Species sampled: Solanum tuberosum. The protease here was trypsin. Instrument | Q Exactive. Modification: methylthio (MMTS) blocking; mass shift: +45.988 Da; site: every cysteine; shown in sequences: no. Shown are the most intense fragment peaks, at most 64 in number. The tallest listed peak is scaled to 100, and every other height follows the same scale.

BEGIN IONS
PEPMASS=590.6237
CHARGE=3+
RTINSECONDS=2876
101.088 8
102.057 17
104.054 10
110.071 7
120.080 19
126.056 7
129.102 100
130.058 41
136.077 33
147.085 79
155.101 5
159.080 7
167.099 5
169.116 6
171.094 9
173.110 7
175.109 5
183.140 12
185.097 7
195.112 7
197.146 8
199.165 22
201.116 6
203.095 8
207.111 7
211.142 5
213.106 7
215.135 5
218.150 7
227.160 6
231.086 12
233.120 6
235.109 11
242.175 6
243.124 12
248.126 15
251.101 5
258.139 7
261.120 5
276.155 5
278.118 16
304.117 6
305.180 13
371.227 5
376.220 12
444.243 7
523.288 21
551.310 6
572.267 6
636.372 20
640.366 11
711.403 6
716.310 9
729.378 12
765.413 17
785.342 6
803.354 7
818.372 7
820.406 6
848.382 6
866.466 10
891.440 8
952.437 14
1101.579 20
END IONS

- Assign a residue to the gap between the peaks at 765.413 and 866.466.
  They sit 101.053 apart, and that matches threonine (T) (residue mass 101.048).

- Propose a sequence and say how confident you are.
    KAGGEESGSTTELFASAK: confident

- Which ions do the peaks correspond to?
  120.080 is b3-H2O²⁺, 129.102 is y1-H2O, 218.150 is y2, 305.180 is y3, 376.220 is y4, 523.288 is y5, 572.267 is b6, 636.372 is y6, 765.413 is y7, 785.342 is b9-H2O, 803.354 is b9, 866.466 is y8